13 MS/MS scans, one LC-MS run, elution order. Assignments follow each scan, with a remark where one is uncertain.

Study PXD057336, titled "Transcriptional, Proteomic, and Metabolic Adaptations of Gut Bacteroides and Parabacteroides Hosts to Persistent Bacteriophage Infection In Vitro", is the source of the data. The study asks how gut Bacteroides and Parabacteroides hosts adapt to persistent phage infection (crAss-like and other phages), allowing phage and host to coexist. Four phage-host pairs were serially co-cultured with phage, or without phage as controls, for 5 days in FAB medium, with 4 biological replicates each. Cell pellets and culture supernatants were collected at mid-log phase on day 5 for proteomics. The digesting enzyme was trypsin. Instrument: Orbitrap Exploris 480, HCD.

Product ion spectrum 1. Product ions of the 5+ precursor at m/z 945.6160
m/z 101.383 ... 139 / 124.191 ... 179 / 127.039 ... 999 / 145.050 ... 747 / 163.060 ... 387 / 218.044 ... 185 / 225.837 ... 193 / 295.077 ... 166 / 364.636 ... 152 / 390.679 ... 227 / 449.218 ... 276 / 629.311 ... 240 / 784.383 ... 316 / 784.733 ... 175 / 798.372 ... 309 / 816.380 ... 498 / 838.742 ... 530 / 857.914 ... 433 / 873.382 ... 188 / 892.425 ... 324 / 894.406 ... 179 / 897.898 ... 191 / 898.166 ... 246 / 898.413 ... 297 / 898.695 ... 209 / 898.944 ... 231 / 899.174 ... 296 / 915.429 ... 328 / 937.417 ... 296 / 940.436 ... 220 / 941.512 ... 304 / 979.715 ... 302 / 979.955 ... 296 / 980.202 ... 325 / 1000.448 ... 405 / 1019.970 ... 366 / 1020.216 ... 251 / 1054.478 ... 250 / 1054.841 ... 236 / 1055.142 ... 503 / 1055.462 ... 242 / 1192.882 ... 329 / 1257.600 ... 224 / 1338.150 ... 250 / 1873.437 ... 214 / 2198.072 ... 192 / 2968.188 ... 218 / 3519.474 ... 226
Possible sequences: no confident match

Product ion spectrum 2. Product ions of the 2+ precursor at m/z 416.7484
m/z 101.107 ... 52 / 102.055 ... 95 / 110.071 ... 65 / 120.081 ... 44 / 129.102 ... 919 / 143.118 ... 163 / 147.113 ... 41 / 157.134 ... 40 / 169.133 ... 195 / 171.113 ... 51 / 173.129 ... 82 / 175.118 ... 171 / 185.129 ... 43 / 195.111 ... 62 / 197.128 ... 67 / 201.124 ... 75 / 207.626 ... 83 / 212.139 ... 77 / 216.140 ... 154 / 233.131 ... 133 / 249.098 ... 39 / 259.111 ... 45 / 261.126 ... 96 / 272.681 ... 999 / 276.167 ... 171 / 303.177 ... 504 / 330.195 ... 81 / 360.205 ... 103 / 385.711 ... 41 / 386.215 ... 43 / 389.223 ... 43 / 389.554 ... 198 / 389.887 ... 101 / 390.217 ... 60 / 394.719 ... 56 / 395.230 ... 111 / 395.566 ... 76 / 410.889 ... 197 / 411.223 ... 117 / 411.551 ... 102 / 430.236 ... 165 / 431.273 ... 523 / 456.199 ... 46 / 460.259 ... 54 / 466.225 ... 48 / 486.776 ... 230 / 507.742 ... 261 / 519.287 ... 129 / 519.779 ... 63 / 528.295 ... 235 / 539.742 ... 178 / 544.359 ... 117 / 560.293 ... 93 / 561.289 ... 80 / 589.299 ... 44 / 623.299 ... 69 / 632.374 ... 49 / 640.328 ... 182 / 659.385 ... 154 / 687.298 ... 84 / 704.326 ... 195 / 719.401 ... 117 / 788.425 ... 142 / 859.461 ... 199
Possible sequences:
1. ISIKDTR: 80%
2. something else: 20%
Peaks accounted for:
m/z 101.107 ... 52 imm(K) / 102.055 ... 95 none / 110.071 ... 65 none / 120.081 ... 44 none / 129.102 ... 919 none / 143.118 ... 163 none / 147.113 ... 41 none / 157.134 ... 40 none / 169.133 ... 195 none / 171.113 ... 51 none / 173.129 ... 82 a2 / 175.118 ... 171 y1 / 185.129 ... 43 none / 195.111 ... 62 none / 197.128 ... 67 none / 201.124 ... 75 b2 / 207.626 ... 83 none / 212.139 ... 77 none / 216.140 ... 154 none / 233.131 ... 133 none / 249.098 ... 39 none / 259.111 ... 45 none / 261.126 ... 96 none / 272.681 ... 999 none / 276.167 ... 171 y2 / 303.177 ... 504 none / 330.195 ... 81 none / 360.205 ... 103 y6^2 / 385.711 ... 41 none / 386.215 ... 43 none / 389.223 ... 43 none / 389.554 ... 198 none / 389.887 ... 101 none / 390.217 ... 60 none / 394.719 ... 56 none / 395.230 ... 111 none / 395.566 ... 76 none / 410.889 ... 197 none / 411.223 ... 117 none / 411.551 ... 102 none / 430.236 ... 165 none / 431.273 ... 523 none / 456.199 ... 46 none / 460.259 ... 54 none / 466.225 ... 48 none / 486.776 ... 230 none / 507.742 ... 261 none / 519.287 ... 129 y4 / 519.779 ... 63 none / 528.295 ... 235 none / 539.742 ... 178 none / 544.359 ... 117 none / 560.293 ... 93 none / 561.289 ... 80 none / 589.299 ... 44 none / 623.299 ... 69 none / 632.374 ... 49 y5 / 640.328 ... 182 none / 659.385 ... 154 none / 687.298 ... 84 none / 704.326 ... 195 none / 719.401 ... 117 y6 / 788.425 ... 142 none / 859.461 ... 199 none
Looks chimeric with: KM(ox)LAEDLKQR (3+, m/z 416.56): y2 303.177, b3 389.223, y3 431.273, b4 460.259, y4 544.359, b5 589.299, y5 659.385, b6 704.326, y6 788.425, y7 859.461

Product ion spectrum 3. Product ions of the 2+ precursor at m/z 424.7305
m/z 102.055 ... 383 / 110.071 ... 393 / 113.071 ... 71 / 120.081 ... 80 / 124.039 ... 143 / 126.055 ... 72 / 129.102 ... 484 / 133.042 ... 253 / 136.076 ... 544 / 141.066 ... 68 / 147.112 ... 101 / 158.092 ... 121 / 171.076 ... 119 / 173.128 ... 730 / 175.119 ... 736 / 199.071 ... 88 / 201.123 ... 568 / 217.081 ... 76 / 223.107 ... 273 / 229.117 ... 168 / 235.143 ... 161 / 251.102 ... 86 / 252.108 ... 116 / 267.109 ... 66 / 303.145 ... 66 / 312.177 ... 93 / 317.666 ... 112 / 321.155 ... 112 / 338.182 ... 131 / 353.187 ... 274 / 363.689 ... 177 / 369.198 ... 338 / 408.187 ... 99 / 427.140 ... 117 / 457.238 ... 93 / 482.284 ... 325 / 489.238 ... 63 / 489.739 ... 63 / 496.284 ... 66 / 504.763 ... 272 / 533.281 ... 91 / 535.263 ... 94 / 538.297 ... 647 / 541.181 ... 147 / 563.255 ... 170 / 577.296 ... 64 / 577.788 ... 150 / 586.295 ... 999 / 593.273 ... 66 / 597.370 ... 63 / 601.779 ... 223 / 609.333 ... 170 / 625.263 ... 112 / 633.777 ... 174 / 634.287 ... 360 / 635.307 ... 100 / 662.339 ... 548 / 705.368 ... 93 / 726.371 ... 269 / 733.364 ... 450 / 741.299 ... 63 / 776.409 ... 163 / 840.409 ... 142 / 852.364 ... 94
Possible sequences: none found

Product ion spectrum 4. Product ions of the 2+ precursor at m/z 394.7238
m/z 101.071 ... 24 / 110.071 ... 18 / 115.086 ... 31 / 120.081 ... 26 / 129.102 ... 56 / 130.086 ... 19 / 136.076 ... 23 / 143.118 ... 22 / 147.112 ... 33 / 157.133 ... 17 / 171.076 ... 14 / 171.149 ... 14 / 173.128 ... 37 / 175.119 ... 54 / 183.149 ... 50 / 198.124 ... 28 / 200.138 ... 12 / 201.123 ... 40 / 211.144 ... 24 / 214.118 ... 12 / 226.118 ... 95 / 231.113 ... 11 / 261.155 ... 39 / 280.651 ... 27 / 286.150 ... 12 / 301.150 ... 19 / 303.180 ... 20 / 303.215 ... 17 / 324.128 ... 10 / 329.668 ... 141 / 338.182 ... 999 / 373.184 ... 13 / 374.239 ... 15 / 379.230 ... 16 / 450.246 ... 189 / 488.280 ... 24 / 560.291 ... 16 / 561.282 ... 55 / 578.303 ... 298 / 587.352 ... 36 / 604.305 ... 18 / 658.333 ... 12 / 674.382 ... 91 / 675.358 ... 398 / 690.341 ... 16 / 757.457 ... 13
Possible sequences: unknown

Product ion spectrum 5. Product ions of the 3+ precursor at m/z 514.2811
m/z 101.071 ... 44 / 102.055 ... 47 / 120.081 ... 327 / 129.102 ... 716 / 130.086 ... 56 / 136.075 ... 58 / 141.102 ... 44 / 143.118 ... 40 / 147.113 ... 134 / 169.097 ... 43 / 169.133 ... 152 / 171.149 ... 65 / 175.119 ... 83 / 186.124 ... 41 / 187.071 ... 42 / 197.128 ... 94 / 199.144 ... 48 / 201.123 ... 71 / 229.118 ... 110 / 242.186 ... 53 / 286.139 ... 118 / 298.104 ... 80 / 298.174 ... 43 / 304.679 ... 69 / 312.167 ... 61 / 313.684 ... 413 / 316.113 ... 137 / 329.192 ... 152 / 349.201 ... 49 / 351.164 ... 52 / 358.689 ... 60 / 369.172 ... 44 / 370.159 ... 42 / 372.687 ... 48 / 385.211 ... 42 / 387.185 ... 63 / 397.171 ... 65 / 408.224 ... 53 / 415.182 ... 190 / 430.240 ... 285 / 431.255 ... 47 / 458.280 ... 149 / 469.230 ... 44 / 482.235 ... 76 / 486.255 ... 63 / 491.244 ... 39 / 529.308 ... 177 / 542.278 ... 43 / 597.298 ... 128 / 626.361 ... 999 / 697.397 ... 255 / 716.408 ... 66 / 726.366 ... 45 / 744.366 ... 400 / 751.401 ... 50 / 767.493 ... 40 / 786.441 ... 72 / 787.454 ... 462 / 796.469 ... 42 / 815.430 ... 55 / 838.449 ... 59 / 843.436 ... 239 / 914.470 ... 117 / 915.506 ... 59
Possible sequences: unidentified
Seems to contain ions of: GKGAPEGFVAPVTPGR (3+, m/z 513.95): y1 175.119, b2 186.124, y3 329.192, y4 430.240, y5 529.308, b7 597.298, y6 626.361, y7 697.397, b8 744.366, y8 796.469, b9 843.436, b10 914.470

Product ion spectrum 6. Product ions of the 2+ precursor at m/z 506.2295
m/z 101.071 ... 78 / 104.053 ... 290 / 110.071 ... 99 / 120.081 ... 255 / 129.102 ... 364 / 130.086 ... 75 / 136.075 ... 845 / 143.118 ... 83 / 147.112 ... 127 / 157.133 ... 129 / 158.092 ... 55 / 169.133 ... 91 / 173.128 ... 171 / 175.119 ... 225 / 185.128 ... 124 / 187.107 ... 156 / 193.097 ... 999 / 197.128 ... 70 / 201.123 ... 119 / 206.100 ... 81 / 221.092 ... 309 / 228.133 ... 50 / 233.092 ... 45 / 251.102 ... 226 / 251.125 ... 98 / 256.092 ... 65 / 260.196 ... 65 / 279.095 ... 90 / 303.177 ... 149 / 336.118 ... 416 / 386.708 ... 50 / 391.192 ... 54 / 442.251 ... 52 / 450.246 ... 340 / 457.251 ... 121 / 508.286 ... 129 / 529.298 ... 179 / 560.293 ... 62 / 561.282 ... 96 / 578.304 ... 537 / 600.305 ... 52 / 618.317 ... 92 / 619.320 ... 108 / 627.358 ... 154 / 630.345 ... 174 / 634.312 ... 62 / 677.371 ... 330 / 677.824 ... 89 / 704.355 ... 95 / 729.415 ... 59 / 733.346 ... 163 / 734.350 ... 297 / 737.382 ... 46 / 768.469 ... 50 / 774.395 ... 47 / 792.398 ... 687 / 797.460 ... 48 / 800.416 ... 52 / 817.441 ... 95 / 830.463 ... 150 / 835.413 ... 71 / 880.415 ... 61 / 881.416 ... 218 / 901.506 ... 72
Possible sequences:
1. MFDNLSER: 90%
Molecular formula: C42H66N12O15S
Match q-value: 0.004
Order taken from the database: N4-L5, S6-E7
Peaks accounted for:
m/z 101.071 ... 78 none / 104.053 ... 290 imm(M) / 110.071 ... 99 none / 120.081 ... 255 imm(F) / 129.102 ... 364 none / 130.086 ... 75 none / 136.075 ... 845 none / 143.118 ... 83 none / 147.112 ... 127 none / 157.133 ... 129 none / 158.092 ... 55 y1-17 / 169.133 ... 91 none / 173.128 ... 171 none / 175.119 ... 225 y1 / 185.128 ... 124 none / 187.107 ... 156 none / 193.097 ... 999 none / 197.128 ... 70 none / 201.123 ... 119 none / 206.100 ... 81 none / 221.092 ... 309 none / 228.133 ... 50 none / 233.092 ... 45 none / 251.102 ... 226 none / 251.125 ... 98 none / 256.092 ... 65 none / 260.196 ... 65 none / 279.095 ... 90 none / 303.177 ... 149 none / 336.118 ... 416 none / 386.708 ... 50 none / 391.192 ... 54 y3 / 442.251 ... 52 none / 450.246 ... 340 none / 457.251 ... 121 none / 508.286 ... 129 none / 529.298 ... 179 none / 560.293 ... 62 none / 561.282 ... 96 none / 578.304 ... 537 none / 600.305 ... 52 y5-18 / 618.317 ... 92 y5 / 619.320 ... 108 none / 627.358 ... 154 none / 630.345 ... 174 none / 634.312 ... 62 none / 677.371 ... 330 none / 677.824 ... 89 none / 704.355 ... 95 none / 729.415 ... 59 none / 733.346 ... 163 y6 / 734.350 ... 297 none / 737.382 ... 46 none / 768.469 ... 50 none / 774.395 ... 47 none / 792.398 ... 687 none / 797.460 ... 48 none / 800.416 ... 52 none / 817.441 ... 95 none / 830.463 ... 150 none / 835.413 ... 71 none / 880.415 ... 61 y7 / 881.416 ... 218 none / 901.506 ... 72 none

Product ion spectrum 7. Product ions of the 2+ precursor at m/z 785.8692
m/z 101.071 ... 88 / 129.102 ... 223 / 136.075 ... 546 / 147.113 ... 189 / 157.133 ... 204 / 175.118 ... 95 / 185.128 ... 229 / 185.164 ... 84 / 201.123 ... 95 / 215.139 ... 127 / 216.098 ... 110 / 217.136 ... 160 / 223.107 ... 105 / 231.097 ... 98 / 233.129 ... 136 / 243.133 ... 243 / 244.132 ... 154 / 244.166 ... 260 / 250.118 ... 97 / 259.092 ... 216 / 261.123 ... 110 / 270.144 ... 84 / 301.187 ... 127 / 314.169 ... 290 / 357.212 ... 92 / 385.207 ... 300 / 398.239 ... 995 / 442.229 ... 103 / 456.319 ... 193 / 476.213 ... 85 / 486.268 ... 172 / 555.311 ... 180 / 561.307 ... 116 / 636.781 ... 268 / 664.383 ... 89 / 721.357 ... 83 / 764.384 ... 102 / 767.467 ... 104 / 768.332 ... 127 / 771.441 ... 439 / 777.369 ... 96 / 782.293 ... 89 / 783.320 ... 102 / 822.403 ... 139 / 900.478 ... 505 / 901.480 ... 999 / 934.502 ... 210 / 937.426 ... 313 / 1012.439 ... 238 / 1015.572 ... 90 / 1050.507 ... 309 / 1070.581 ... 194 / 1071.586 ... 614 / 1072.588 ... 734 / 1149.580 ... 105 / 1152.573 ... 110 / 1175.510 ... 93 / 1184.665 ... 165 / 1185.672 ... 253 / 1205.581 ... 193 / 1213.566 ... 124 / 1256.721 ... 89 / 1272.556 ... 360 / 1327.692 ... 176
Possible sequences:
1. EEYSQYPIYPPGK: 90%
Molecular formula: C74H103N15O23
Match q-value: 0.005
Order taken from the database: Y3-Q5, P7-I8, P11-G12
Peaks accounted for:
m/z 101.071 ... 88 imm(Q) / 129.102 ... 223 y1-18 / 136.075 ... 546 imm(Y) / 147.113 ... 189 y1 / 157.133 ... 204 none / 175.118 ... 95 none / 185.128 ... 229 none / 185.164 ... 84 none / 201.123 ... 95 none / 215.139 ... 127 none / 216.098 ... 110 none / 217.136 ... 160 none / 223.107 ... 105 none / 231.097 ... 98 a2 / 233.129 ... 136 none / 243.133 ... 243 none / 244.132 ... 154 none / 244.166 ... 260 none / 250.118 ... 97 none / 259.092 ... 216 b2 / 261.123 ... 110 none / 270.144 ... 84 none / 301.187 ... 127 y3 / 314.169 ... 290 none / 357.212 ... 92 none / 385.207 ... 300 none / 398.239 ... 995 y4 / 442.229 ... 103 none / 456.319 ... 193 none / 476.213 ... 85 internal SQYP / 486.268 ... 172 none / 555.311 ... 180 none / 561.307 ... 116 y5 / 636.781 ... 268 none / 664.383 ... 89 none / 721.357 ... 83 y12^2 / 764.384 ... 102 none / 767.467 ... 104 none / 768.332 ... 127 none / 771.441 ... 439 y7 / 777.369 ... 96 precursor-17^2 / 782.293 ... 89 b6-18 / 783.320 ... 102 none / 822.403 ... 139 none / 900.478 ... 505 none / 901.480 ... 999 none / 934.502 ... 210 y8 / 937.426 ... 313 none / 1012.439 ... 238 none / 1015.572 ... 90 none / 1050.507 ... 309 none / 1070.581 ... 194 none / 1071.586 ... 614 none / 1072.588 ... 734 none / 1149.580 ... 105 none / 1152.573 ... 110 none / 1175.510 ... 93 none / 1184.665 ... 165 none / 1185.672 ... 253 none / 1205.581 ... 193 none / 1213.566 ... 124 none / 1256.721 ... 89 none / 1272.556 ... 360 none / 1327.692 ... 176 none
Looks chimeric with: LEAAIGIPEEELRK (2+, m/z 784.44): b2 243.133, b3 314.169, b4 385.207, b6 555.311, y7 900.478, y9 1070.581, b11 1152.573

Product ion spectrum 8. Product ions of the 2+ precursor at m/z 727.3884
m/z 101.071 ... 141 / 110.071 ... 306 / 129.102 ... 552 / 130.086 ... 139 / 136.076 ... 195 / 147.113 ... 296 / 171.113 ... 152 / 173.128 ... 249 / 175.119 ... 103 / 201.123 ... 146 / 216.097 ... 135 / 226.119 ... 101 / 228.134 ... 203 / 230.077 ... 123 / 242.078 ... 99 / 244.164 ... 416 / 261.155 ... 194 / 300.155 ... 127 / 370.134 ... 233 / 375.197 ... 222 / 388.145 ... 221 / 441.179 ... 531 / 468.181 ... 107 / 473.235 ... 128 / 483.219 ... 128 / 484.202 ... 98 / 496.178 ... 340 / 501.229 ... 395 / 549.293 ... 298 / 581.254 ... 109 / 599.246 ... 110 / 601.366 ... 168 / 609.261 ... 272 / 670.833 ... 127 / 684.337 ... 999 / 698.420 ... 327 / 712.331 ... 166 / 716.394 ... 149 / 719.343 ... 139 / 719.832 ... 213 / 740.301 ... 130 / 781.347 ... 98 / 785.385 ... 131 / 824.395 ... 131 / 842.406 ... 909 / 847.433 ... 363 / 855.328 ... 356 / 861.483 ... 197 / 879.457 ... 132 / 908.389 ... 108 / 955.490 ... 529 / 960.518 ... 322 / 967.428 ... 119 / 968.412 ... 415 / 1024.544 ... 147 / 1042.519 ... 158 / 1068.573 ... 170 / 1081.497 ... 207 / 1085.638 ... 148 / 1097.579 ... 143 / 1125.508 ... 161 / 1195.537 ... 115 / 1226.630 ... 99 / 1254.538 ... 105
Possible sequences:
1. LNTTYYPNLNIK: 90%
Molecular formula: C67H104N16O20
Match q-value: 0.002
Order taken from the database: L1-N2, N8-I11
Peaks accounted for:
m/z 101.071 ... 141 none / 110.071 ... 306 none / 129.102 ... 552 y1-18 / 130.086 ... 139 y1-17 / 136.076 ... 195 imm(Y) / 147.113 ... 296 y1 / 171.113 ... 152 none / 173.128 ... 249 none / 175.119 ... 103 none / 201.123 ... 146 none / 216.097 ... 135 none / 226.119 ... 101 none / 228.134 ... 203 b2 / 230.077 ... 123 none / 242.078 ... 99 none / 244.164 ... 416 none / 261.155 ... 194 none / 300.155 ... 127 none / 370.134 ... 233 none / 375.197 ... 222 none / 388.145 ... 221 none / 441.179 ... 531 none / 468.181 ... 107 none / 473.235 ... 128 none / 483.219 ... 128 none / 484.202 ... 98 none / 496.178 ... 340 none / 501.229 ... 395 none / 549.293 ... 298 none / 581.254 ... 109 none / 599.246 ... 110 none / 601.366 ... 168 y5 / 609.261 ... 272 none / 670.833 ... 127 none / 684.337 ... 999 none / 698.420 ... 327 y6 / 712.331 ... 166 none / 716.394 ... 149 none / 719.343 ... 139 none / 719.832 ... 213 none / 740.301 ... 130 none / 781.347 ... 98 none / 785.385 ... 131 none / 824.395 ... 131 none / 842.406 ... 909 none / 847.433 ... 363 none / 855.328 ... 356 none / 861.483 ... 197 y7 / 879.457 ... 132 none / 908.389 ... 108 none / 955.490 ... 529 none / 960.518 ... 322 none / 967.428 ... 119 none / 968.412 ... 415 none / 1024.544 ... 147 y8 / 1042.519 ... 158 none / 1068.573 ... 170 none / 1081.497 ... 207 none / 1085.638 ... 148 none / 1097.579 ... 143 none / 1125.508 ... 161 none / 1195.537 ... 115 none / 1226.630 ... 99 y10 / 1254.538 ... 105 none
Looks chimeric with: DNEHLMDLLNNK (2+, m/z 728.35): b2 230.077, y2 261.155, y3 375.197, b4 496.178, b5 609.261, y6 716.394, b6 740.301, y7 847.433, b7 855.328, y8 960.518, b8 968.412, b9 1081.497, y9 1097.579, b10 1195.537

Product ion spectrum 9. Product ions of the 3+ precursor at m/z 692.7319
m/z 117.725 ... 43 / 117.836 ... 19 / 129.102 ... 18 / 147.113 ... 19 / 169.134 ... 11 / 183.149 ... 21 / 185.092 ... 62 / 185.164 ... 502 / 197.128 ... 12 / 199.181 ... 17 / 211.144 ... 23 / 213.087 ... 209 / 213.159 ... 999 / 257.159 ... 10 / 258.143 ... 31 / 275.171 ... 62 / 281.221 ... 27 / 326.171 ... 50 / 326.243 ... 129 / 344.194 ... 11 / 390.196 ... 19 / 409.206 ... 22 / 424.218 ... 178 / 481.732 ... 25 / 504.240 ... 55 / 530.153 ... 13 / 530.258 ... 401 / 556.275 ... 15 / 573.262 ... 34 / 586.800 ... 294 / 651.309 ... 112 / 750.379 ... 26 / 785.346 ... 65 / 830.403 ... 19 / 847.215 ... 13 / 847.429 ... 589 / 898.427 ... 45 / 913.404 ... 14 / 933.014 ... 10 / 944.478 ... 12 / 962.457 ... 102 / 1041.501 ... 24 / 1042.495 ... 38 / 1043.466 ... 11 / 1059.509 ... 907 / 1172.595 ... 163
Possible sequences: unidentified
Seems to contain ions of: VILPDPVFNDQK (2+, m/z 692.88): y1 147.113, b2 213.159, y2 275.171, b3 326.243, y3 390.196, y4 504.240, y5 651.309, y6 750.379, y7 847.429, y8 962.457, y9 1059.509, y10 1172.595

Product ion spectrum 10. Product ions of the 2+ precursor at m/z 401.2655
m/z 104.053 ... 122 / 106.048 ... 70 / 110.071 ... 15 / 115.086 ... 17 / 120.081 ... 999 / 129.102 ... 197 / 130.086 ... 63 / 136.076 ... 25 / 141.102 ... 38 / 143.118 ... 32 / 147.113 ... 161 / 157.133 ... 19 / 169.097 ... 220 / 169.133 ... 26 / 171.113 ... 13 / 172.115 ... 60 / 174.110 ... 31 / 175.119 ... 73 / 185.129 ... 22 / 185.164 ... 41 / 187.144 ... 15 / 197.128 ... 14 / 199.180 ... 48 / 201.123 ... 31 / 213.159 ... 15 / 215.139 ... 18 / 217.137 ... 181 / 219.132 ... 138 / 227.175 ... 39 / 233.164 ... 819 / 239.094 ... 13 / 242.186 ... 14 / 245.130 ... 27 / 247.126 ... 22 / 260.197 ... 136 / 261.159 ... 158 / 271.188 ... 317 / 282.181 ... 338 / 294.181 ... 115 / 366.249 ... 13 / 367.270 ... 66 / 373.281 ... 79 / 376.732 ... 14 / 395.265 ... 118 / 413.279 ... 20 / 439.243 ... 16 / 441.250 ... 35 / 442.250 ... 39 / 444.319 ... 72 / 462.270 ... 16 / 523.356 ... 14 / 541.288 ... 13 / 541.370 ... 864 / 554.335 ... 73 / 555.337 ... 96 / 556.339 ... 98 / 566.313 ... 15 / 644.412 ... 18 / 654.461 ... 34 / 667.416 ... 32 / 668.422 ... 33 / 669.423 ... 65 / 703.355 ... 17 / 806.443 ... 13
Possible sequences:
1. FLPAILK: 95%
Molecular formula: C41H68N8O8
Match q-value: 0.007
Order taken from the database: F1-L2
Peaks accounted for:
m/z 104.053 ... 122 none / 106.048 ... 70 none / 110.071 ... 15 none / 115.086 ... 17 none / 120.081 ... 999 imm(F) / 129.102 ... 197 y1-18 / 130.086 ... 63 y1-17 / 136.076 ... 25 none / 141.102 ... 38 internal PA-28 / 143.118 ... 32 none / 147.113 ... 161 y1 / 157.133 ... 19 internal AI-28 / 169.097 ... 220 internal PA / 169.133 ... 26 none / 171.113 ... 13 none / 172.115 ... 60 none / 174.110 ... 31 none / 175.119 ... 73 none / 185.129 ... 22 internal AI / 185.164 ... 41 none / 187.144 ... 15 none / 197.128 ... 14 none / 199.180 ... 48 internal IL-28 / 201.123 ... 31 none / 213.159 ... 15 none / 215.139 ... 18 none / 217.137 ... 181 none / 219.132 ... 138 none / 227.175 ... 39 internal IL / 233.164 ... 819 a2 / 239.094 ... 13 none / 242.186 ... 14 y2-18 / 245.130 ... 27 none / 247.126 ... 22 none / 260.197 ... 136 y2 / 261.159 ... 158 b2 / 271.188 ... 317 y5^2 / 282.181 ... 338 internal LPA / 294.181 ... 115 none / 366.249 ... 13 none / 367.270 ... 66 none / 373.281 ... 79 y3 / 376.732 ... 14 none / 395.265 ... 118 internal LPAI / 413.279 ... 20 none / 439.243 ... 16 none / 441.250 ... 35 none / 442.250 ... 39 none / 444.319 ... 72 y4 / 462.270 ... 16 none / 523.356 ... 14 none / 541.288 ... 13 none / 541.370 ... 864 y5 / 554.335 ... 73 none / 555.337 ... 96 none / 556.339 ... 98 none / 566.313 ... 15 none / 644.412 ... 18 none / 654.461 ... 34 none / 667.416 ... 32 none / 668.422 ... 33 none / 669.423 ... 65 none / 703.355 ... 17 none / 806.443 ... 13 none

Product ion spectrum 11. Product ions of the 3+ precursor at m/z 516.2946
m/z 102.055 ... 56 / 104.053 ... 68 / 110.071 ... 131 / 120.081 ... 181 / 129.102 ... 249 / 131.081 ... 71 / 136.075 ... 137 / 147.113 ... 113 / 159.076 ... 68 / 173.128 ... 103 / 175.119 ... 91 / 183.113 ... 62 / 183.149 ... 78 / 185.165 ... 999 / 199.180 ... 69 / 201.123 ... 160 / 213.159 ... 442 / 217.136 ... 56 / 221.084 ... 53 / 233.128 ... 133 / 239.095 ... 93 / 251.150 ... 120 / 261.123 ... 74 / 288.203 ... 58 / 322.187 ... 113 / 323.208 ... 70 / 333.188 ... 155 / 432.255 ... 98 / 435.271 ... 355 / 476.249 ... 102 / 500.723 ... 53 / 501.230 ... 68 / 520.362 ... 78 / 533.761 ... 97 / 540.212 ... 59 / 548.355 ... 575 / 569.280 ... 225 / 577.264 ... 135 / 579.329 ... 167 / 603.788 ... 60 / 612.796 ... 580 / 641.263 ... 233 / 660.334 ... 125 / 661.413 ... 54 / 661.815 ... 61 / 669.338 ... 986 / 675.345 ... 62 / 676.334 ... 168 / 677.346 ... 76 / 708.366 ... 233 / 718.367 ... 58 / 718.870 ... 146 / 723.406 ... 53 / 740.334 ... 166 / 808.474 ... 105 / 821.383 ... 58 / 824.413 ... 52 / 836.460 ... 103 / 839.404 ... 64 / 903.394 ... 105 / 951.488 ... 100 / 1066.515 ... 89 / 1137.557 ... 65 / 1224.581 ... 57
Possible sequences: unidentified
Seems to contain ions of: LVLSADDKEFVGTR (3+, m/z 517.28): y1 175.119, b2 213.159, y3 333.188, y4 432.255, y5 579.329, y6 708.366, y7 836.460, y8 951.488, y9 1066.515, y10 1137.557, y11 1224.581

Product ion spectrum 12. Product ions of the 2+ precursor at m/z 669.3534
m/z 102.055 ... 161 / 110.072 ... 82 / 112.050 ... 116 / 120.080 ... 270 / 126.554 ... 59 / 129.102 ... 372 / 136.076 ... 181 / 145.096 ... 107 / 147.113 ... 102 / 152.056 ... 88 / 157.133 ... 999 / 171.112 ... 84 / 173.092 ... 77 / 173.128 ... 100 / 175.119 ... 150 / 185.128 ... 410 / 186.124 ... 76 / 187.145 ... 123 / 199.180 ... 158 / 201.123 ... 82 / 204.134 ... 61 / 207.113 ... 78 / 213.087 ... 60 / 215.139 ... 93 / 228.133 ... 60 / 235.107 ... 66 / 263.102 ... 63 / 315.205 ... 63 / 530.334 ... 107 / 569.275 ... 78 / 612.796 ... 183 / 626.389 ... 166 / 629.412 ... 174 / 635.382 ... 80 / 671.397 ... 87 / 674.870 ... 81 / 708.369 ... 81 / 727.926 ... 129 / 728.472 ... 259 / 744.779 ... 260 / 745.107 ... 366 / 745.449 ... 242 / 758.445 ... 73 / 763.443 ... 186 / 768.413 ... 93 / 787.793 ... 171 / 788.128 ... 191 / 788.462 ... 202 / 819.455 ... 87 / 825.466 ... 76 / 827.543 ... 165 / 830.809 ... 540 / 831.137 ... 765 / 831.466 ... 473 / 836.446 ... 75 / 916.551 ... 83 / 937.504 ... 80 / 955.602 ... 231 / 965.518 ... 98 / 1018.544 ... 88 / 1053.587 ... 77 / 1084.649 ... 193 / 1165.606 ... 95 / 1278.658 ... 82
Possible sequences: no peptide assigned

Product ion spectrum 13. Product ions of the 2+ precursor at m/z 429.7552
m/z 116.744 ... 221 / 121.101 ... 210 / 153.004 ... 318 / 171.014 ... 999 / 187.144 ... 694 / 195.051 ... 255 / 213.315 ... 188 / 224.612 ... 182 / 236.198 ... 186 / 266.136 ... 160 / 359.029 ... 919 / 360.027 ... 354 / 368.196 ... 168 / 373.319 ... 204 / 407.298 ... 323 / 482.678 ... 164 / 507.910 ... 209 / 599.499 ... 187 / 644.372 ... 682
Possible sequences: not identified